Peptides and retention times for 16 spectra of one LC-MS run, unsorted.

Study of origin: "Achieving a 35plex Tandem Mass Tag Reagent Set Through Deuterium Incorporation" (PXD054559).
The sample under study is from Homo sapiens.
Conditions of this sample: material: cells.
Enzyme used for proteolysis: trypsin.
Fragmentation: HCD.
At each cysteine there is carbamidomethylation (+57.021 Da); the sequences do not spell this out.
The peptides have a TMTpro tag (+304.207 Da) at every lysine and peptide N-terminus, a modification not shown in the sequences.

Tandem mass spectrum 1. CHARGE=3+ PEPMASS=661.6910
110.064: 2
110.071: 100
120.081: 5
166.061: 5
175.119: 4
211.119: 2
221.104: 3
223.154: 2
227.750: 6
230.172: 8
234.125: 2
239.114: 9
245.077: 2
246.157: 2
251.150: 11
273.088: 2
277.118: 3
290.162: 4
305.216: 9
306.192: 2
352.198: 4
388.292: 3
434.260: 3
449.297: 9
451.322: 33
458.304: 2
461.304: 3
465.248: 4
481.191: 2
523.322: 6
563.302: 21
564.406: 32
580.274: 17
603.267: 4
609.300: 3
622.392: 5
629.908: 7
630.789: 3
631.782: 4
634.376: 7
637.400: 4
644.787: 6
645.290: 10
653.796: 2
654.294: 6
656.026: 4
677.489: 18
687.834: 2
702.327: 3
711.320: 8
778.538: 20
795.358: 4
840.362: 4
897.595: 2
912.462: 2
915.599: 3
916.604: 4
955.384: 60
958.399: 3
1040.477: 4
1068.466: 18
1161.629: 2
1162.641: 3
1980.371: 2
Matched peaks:
110.071,H immonium
211.119,internal HT-CO
221.104,internal HT-H2O
223.154,internal IH-CO
239.114,internal HT
245.077,internal ED
251.150,internal IH
305.216,cleaved tag
352.198,internal IHT
449.297,y5-H2O 2+
451.322,y1
458.304,y5 2+
465.248,b1
564.406,y2
580.274,b2
603.267,b7 2+
644.787,b8-H2O 2+
653.796,b8 2+
677.489,y3
711.320,b3
778.538,y4
840.362,b4
897.595,y5-H2O
915.599,y5
916.604,y5 M+1
955.384,b5
1040.477,a6
1068.466,b6
Best candidate: CDMEDIHTLLK
Assignment confidence: 99%
Retention time: 58.7 min

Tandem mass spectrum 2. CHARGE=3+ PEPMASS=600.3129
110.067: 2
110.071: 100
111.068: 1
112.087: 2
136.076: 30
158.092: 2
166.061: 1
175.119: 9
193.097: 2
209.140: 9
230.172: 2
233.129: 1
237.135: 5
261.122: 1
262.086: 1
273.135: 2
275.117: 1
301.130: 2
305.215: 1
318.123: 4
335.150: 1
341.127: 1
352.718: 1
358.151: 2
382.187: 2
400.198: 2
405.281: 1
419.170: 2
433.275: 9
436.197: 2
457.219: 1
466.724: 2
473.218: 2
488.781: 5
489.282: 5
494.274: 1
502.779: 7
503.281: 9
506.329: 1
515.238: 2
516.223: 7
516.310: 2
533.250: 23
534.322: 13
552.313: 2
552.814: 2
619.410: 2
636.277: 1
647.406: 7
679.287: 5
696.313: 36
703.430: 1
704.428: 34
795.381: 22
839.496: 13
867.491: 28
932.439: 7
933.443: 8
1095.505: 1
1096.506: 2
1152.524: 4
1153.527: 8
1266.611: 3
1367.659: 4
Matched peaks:
110.071,H immonium
112.087,R-NH3 immonium
136.076,Y immonium
158.092,y1-NH3
175.119,y1
209.140,internal HV-CO
233.129,internal YP-CO
237.135,internal HV
261.122,internal YP
262.086,internal TC
273.135,internal YH-CO
301.130,internal YH
305.215,cleaved tag
318.123,y2-NH3
335.150,y2
358.151,internal GYH
400.198,internal YHV
405.281,a1
419.170,y3-NH3
433.275,b1
436.197,y3
457.219,internal GYHV
466.724,y7 2+
502.779,b6 2+
503.281,b6 2+ M+1
506.329,a2
515.238,y4-H2O
516.223,y4-NH3
516.310,b2-H2O
533.250,y4
534.322,b2
552.313,b7 2+
552.814,b7 2+ M+1
619.410,a3
647.406,b3
679.287,y5-NH3
696.313,y5
704.428,b4
795.381,y6
839.496,a5
867.491,b5
932.439,y7
933.443,y7 M+1
1095.505,y8
1152.524,y9
Best candidate: QTLGYHVYPTCR
Assignment confidence: 99%
Retention time: 24.7 min

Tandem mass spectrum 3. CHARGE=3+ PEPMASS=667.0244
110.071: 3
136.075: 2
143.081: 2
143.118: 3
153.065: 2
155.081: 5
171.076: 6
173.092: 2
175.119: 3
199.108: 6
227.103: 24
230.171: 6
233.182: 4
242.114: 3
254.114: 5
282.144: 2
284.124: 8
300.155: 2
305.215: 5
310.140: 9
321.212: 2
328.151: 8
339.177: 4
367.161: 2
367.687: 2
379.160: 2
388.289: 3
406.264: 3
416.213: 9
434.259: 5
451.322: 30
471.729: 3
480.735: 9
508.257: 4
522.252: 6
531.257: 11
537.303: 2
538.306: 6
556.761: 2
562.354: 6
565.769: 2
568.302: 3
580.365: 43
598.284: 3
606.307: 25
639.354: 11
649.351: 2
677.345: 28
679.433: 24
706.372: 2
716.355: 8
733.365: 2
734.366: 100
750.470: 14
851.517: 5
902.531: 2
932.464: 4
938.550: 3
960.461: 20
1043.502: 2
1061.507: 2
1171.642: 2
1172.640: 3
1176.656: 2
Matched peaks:
155.081,internal GP
173.092,internal TA
199.108,internal PE-CO
227.103,internal PE
282.144,internal AVE-H2O
284.124,internal GPE
300.155,internal AVE
305.215,cleaved tag
310.140,internal PET-H2O
328.151,internal PET
406.264,a1
434.259,b1
451.322,y1
562.354,y2-H2O
580.365,y2
606.307,b3
649.351,a4
677.345,b4
679.433,y3
706.372,a5
716.355,b5-H2O
734.366,b5
750.470,y4
851.517,y5
932.464,a7
938.550,y6
960.461,b7
1043.502,b8-H2O
1061.507,b8
Best candidate: EGDAGPETSTAVEK
Assignment confidence: 99%
Retention time: 21.5 min

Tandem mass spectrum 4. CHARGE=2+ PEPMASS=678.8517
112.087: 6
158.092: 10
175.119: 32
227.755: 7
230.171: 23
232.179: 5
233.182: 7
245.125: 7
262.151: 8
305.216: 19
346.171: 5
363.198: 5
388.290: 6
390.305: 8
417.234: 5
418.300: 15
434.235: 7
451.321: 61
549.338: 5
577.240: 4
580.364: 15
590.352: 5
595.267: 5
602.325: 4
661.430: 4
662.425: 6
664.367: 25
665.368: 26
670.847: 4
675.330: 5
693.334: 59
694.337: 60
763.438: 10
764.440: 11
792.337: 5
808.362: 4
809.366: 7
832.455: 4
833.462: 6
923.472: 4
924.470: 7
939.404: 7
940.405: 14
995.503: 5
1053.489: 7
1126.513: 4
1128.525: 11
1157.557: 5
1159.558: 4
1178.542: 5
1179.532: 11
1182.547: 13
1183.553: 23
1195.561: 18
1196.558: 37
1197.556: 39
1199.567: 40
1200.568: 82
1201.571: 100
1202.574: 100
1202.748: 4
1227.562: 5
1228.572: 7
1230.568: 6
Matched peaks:
112.087,R-NH3 immonium
158.092,y1-NH3
175.119,y1
245.125,y2-NH3
262.151,y2
305.216,cleaved tag
346.171,y3-NH3
363.198,y3
390.305,a1
418.300,b1
434.235,y4
549.338,b2
577.240,y5-NH3
664.367,b3
675.330,y6-H2O
693.334,y6
763.438,b4
808.362,y7
923.472,b5
939.404,y8
Best candidate: LMDVCATSR
Assignment confidence: 99%
Retention time: 33.0 min

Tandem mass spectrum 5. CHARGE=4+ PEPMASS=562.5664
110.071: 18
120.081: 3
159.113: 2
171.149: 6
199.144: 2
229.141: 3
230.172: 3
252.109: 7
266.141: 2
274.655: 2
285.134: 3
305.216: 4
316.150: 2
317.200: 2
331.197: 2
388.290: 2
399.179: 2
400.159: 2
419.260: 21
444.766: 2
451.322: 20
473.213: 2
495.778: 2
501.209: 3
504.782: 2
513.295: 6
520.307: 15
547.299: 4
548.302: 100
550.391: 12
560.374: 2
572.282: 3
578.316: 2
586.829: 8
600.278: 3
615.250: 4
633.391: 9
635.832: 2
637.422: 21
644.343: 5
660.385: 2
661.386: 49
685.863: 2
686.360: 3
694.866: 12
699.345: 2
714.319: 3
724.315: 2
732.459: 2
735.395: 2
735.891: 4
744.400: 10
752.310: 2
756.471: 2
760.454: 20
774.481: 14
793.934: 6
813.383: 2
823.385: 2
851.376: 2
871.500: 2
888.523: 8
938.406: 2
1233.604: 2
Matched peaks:
110.071,H immonium
120.081,F immonium
171.149,internal VV-CO
199.144,internal VV
252.109,internal HN
285.134,internal FH
305.216,cleaved tag
316.150,internal VTD
399.179,internal FHN
400.159,internal DFH
419.260,b1
444.766,y5 2+
451.322,y1
501.209,internal TDFH
504.782,y6-NH3 2+
513.295,y6 2+
520.307,a2
548.302,b2
550.391,y2
578.316,y7-NH3 2+
586.829,y7 2+
633.391,a3
635.832,y8-NH3 2+
637.422,y3
644.343,y8 2+
661.386,b3
685.863,y9-H2O 2+
686.360,y9-NH3 2+
694.866,y9 2+
732.459,a4
735.395,y10-H2O 2+
735.891,y10-NH3 2+
744.400,y10 2+
756.471,y4-H2O
760.454,b4
774.481,y4
793.934,y11 2+
871.500,y5-NH3
888.523,y5
Best candidate: NEIVVTDFHNHSVK
Assignment confidence: 99%
Retention time: 36.2 min

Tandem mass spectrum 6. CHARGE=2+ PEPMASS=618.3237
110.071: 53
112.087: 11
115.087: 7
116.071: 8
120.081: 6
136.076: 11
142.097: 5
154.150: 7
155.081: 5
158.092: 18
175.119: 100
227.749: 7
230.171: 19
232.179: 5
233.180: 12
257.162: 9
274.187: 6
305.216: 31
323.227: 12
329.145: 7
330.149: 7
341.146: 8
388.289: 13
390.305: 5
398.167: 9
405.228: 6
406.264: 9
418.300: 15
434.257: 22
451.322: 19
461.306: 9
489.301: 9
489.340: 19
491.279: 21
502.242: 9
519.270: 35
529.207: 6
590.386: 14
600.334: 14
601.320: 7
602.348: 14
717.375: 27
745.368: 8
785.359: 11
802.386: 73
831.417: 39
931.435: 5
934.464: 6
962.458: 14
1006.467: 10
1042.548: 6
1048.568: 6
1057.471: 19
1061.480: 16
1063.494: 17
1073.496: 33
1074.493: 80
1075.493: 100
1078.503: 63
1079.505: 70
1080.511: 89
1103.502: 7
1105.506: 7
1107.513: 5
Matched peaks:
112.087,R-NH3 immonium
158.092,y1-NH3
175.119,y1
257.162,y2-NH3
274.187,y2
305.216,cleaved tag
341.146,internal PEN
398.167,internal GPEN
405.228,y3
406.264,a1
434.257,b1
491.279,b2
502.242,y4-NH3
519.270,y4
717.375,b4
745.368,y6
785.359,y7-NH3
802.386,y7
831.417,b5
934.464,a6
962.458,b6
Best candidate: EGPENMVR
Assignment confidence: 99%
Retention time: 17.0 min

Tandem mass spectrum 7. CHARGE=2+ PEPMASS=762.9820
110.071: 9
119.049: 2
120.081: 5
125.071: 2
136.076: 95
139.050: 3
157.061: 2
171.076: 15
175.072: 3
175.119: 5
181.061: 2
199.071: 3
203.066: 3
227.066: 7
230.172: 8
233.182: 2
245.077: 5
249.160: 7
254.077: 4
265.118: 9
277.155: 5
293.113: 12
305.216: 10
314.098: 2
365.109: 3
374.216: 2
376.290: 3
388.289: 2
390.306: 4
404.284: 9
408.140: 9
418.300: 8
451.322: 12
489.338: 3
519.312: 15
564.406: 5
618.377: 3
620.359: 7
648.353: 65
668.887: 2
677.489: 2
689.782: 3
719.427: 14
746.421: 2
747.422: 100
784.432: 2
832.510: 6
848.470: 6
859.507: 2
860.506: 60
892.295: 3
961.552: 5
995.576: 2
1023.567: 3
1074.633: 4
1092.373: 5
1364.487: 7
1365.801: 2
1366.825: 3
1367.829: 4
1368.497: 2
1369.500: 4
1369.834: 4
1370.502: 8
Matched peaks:
305.216,cleaved tag
390.306,a1
418.300,b1
451.322,y1
489.338,b2
564.406,y2
618.377,b3
677.489,y3
719.427,a4
747.422,b4
848.470,b5
961.552,b6
1074.633,b7
Best candidate: IAEETILK
Assignment confidence: 99%
Retention time: 55.0 min

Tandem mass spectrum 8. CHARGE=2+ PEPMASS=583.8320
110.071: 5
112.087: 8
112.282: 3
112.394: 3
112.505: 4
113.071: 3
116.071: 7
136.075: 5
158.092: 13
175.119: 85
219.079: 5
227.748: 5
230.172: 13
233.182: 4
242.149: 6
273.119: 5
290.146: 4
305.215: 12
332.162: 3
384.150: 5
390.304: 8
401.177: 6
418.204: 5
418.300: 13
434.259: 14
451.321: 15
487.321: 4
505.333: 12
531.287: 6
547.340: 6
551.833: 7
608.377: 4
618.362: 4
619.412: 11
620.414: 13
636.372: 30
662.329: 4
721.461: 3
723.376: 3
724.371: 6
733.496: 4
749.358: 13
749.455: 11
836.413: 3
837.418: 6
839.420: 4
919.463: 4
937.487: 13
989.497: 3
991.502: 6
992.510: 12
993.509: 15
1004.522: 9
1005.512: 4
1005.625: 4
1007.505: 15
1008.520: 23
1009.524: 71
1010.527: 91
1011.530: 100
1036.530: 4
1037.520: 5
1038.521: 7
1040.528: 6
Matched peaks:
112.087,R-NH3 immonium
158.092,y1-NH3
175.119,y1
273.119,y2-NH3
290.146,y2
305.215,cleaved tag
332.162,internal SMI
390.304,a1
401.177,y3-NH3
418.204,y3
418.300,b1
487.321,b2-H2O
505.333,b2
531.287,y4
608.377,a3
618.362,b3-H2O
636.372,b3
662.329,y5
721.461,a4
749.358,y6
749.455,b4
Best candidate: ISMIQDR
Assignment confidence: 99%
Retention time: 31.4 min

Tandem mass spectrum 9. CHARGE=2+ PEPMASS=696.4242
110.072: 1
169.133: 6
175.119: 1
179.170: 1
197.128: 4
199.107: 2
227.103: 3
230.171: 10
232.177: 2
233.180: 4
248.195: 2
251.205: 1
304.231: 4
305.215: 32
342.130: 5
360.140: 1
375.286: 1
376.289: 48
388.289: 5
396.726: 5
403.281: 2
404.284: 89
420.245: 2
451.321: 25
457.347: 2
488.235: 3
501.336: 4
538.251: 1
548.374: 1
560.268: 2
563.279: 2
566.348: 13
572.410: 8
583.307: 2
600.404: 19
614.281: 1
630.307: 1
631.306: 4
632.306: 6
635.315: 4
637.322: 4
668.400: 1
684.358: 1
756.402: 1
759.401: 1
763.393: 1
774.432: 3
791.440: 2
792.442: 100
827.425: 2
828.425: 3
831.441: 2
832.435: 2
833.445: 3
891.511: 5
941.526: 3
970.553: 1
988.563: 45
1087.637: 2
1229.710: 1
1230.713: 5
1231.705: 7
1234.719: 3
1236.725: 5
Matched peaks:
169.133,internal PV-CO
197.128,internal PV
199.107,internal PE-CO
227.103,internal PE
305.215,cleaved tag
342.130,internal PED
376.289,a1
396.726,y4 2+
404.284,b1
451.321,y1
501.336,b2
538.251,internal PVPED
566.348,y2
572.410,a3
600.404,b3
774.432,y4-H2O
792.442,y4
891.511,y5
941.526,b6
970.553,y6-H2O
988.563,y6
Best candidate: VPVPEDK
Assignment confidence: 98%
Retention time: 34.6 min

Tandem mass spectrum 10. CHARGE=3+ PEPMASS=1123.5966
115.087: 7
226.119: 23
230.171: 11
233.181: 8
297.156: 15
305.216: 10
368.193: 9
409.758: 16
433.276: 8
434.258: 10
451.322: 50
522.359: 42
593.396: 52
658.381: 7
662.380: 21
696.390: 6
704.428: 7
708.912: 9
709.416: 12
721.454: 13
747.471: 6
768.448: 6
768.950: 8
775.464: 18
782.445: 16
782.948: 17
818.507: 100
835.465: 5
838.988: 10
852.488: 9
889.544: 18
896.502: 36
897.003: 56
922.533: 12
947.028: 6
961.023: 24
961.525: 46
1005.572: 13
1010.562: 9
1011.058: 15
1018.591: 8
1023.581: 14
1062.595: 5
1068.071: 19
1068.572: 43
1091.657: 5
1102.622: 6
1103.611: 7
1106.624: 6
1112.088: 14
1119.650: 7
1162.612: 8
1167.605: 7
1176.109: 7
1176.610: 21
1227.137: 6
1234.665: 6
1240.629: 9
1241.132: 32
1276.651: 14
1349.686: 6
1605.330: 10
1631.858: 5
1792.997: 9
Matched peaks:
226.119,internal PQ
297.156,internal APQ
305.216,cleaved tag
368.193,internal APQA
409.758,y5 2+
434.258,b1
451.322,y1
522.359,y2
593.396,y3
696.390,b3
704.428,y4-NH3
708.912,b10 2+
709.416,b10 2+ M+1
721.454,y4
782.445,b11 2+
782.948,b11 2+ M+1
818.507,y5
835.465,b4-NH3
838.988,b12 2+
852.488,b4
889.544,y6
896.502,b13 2+
897.003,b13 2+ M+1
961.023,b14 2+
961.525,b14 2+ M+1
1010.562,b15 2+
1011.058,b15 2+ M+1
1018.591,y7
1068.071,b16 2+
1068.572,b16 2+ M+1
1091.657,a7
1102.622,b7-NH3
1119.650,b7
1167.605,b18-NH3 2+
1176.109,b18 2+
1234.665,y9
1240.629,b19 2+
1349.686,y10
Best candidate: EYVRPGLPVTFIDEVDSEEAPQAAK
Assignment confidence: 99%
Retention time: 84.1 min

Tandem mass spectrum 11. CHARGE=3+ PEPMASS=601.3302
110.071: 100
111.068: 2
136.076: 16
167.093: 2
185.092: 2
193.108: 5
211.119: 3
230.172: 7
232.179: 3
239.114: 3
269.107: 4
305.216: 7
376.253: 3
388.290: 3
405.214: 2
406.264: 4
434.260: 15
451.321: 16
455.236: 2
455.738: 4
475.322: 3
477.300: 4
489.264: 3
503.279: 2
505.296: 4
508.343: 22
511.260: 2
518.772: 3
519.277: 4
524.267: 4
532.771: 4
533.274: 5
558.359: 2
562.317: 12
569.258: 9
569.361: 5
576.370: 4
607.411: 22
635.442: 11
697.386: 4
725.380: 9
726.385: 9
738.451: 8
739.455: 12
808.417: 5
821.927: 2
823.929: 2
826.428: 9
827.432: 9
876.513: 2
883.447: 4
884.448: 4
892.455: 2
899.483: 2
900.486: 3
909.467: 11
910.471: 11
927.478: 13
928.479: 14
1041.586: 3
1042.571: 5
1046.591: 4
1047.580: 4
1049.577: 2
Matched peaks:
110.071,H immonium
136.076,Y immonium
211.119,internal TH-CO
239.114,internal TH
269.107,internal HM
305.216,cleaved tag
406.264,a1
434.260,b1
451.321,y1
477.300,a2
505.296,b2
508.343,y2
532.771,b7 2+
533.274,b7 2+ M+1
562.317,b3
607.411,y3
697.386,a4
725.380,b4
738.451,y4
808.417,b5-H2O
826.428,b5
827.432,b5 M+1
899.483,a6
900.486,a6 M+1
909.467,b6-H2O
910.471,b6-H2O M+1
927.478,b6
928.479,b6 M+1
Best candidate: EAGYTTHMVGK
Assignment confidence: 99%
Retention time: 24.1 min

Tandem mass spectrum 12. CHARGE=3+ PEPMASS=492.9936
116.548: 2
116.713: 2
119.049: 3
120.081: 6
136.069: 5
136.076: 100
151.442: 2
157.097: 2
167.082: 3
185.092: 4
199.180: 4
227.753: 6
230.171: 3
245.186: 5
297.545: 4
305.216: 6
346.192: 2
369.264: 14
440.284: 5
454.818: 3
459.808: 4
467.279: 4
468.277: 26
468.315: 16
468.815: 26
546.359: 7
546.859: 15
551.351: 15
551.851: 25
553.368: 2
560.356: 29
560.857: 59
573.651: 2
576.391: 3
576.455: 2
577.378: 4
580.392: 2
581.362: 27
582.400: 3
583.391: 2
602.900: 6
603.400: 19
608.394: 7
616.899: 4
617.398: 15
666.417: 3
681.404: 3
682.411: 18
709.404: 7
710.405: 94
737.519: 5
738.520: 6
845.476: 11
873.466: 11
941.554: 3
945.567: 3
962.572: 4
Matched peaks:
245.186,y2
305.216,cleaved tag
369.264,b1 2+
468.315,b3 2+
551.351,b5-H2O 2+
560.356,b5 2+
616.899,b6 2+
737.519,b1
Best candidate: KPTPSLLI
Assignment confidence: 85%
Retention time: 66.6 min

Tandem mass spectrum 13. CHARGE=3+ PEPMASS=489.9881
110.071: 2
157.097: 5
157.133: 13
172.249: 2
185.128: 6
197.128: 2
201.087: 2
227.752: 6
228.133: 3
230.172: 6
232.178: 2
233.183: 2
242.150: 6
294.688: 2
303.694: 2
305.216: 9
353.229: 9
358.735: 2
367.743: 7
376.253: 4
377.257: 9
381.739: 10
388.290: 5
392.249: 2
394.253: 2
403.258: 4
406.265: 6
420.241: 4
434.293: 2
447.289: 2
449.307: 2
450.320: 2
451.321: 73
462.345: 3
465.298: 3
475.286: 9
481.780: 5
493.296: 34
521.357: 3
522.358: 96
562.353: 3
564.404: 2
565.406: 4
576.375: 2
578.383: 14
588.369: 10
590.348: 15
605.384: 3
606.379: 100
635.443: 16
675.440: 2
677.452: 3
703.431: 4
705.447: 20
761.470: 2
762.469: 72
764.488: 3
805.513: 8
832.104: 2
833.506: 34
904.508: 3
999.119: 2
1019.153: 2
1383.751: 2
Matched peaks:
157.097,internal VG
157.133,internal AL-CO
185.128,internal AL
228.133,internal VGA
242.150,internal GAL
305.216,cleaved tag
406.265,b1
434.293,y1-NH3
451.321,y1
465.298,a2
475.286,b2-H2O
493.296,b2
522.358,y2
578.383,a3
588.369,b3-H2O
606.379,b3
635.443,y3
677.452,a4
705.447,b4
762.469,b5
805.513,a6
833.506,b6
Best candidate: TSLVGALAK
Assignment confidence: 90%
Retention time: 56.6 min

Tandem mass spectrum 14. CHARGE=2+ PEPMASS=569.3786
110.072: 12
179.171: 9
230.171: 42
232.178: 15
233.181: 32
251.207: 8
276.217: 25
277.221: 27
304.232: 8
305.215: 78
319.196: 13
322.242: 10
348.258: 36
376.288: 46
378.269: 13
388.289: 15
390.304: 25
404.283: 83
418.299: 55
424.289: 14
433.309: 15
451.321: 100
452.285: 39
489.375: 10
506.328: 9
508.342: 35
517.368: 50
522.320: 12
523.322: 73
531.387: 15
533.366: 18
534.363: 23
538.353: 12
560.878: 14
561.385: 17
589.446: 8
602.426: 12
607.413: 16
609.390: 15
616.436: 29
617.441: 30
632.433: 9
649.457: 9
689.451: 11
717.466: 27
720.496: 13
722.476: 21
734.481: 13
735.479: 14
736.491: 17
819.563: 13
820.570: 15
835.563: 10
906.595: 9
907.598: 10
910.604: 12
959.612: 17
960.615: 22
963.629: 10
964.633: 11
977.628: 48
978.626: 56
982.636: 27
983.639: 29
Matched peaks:
110.072,H immonium
305.215,cleaved tag
376.288,a1
404.283,b1
489.375,a2
517.368,b2
522.320,y4
616.436,b3
734.481,y6
963.629,b6
964.633,b6 M+1
Best candidate: VLVLHPR
Assignment confidence: 85%
Retention time: 35.3 min

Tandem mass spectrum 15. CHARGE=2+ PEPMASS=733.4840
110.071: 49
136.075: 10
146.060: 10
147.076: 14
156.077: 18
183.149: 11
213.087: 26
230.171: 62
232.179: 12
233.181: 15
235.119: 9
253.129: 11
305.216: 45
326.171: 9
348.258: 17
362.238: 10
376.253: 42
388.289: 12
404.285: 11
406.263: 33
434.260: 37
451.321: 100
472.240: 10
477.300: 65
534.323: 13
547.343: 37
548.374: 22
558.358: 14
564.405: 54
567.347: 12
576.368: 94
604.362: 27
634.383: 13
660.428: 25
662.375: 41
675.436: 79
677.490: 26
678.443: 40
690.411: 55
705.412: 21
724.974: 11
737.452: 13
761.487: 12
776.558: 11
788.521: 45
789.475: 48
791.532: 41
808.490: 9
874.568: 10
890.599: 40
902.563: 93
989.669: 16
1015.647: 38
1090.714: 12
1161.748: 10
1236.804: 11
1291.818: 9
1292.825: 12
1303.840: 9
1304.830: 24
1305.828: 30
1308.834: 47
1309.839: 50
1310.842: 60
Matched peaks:
305.216,cleaved tag
348.258,a1
376.253,b1
451.321,y1
477.300,b2
548.374,a3
558.358,b3-H2O
564.405,y2
576.368,b3
675.436,b4
678.443,y3
724.974,p-NH3 2+
788.521,b5
791.532,y4
874.568,a6
890.599,y5
902.563,b6
989.669,y6
1015.647,b7
1090.714,y7
Best candidate: ATVVLNIK
Assignment confidence: 98%
Retention time: 60.3 min

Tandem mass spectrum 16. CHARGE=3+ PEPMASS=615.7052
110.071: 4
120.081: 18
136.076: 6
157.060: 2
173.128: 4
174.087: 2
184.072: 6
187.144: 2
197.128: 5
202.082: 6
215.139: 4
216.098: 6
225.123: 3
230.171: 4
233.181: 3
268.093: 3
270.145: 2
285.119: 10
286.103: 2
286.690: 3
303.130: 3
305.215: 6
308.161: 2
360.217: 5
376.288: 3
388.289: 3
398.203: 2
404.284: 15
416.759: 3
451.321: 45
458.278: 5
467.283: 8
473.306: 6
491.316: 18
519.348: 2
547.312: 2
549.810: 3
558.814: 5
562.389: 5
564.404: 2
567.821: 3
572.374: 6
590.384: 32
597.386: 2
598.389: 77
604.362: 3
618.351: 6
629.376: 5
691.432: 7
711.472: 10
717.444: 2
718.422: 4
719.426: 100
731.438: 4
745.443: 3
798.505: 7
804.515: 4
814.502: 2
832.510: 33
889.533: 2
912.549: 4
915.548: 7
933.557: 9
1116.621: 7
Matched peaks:
120.081,F immonium
174.087,internal NS-CO
184.072,internal NS-H2O
187.144,internal LT-CO
197.128,internal LT-H2O
202.082,internal NS
215.139,internal LT
216.098,internal TN
285.119,internal TNS-H2O
303.130,internal TNS
305.215,cleaved tag
376.288,a1
404.284,b1
451.321,y1
473.306,b2-H2O
491.316,b2
562.389,a3
572.374,b3-H2O
590.384,b3
598.389,y2
691.432,a4
711.472,y3
719.426,b4
798.505,y4
804.515,a5
814.502,b5-H2O
832.510,b5
912.549,y5
915.548,b6-H2O
933.557,b6
1116.621,b8-H2O
Best candidate: VSVELTNSLFK
Assignment confidence: 99%
Retention time: 83.5 min